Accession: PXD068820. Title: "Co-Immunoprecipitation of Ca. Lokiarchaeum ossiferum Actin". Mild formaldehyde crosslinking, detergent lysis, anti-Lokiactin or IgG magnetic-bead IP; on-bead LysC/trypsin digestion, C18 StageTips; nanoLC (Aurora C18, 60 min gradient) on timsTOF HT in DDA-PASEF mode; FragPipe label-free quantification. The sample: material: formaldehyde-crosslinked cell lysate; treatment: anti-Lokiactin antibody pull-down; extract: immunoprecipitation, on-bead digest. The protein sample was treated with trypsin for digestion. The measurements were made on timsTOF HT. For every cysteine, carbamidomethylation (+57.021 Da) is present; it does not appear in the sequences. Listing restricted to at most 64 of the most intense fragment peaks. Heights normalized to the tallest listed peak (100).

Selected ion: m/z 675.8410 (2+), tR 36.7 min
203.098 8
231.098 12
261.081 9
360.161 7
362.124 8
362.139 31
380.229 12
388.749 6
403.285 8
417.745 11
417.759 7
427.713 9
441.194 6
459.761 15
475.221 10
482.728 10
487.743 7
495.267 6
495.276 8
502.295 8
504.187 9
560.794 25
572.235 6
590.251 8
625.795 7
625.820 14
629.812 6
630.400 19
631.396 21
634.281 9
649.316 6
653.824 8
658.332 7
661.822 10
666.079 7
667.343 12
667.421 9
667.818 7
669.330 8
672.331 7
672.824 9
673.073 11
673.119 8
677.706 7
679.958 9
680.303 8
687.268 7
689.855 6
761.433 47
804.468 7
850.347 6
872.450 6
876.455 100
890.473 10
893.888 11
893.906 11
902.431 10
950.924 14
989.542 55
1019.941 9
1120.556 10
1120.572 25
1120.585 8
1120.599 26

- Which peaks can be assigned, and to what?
  876.455 y7+, 989.542 y8+, 761.433 y6+, 362.139 b3+, 560.794 y9++, 630.400 y5+, 231.098 b2+, 475.221 b4+, 590.251 b5+, 495.276 y8++, 1120.585 y9+, 360.161 MLD internal, 572.235 b5-H2O+

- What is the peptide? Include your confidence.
  * TEMLDMEVVRK (confident, 99%)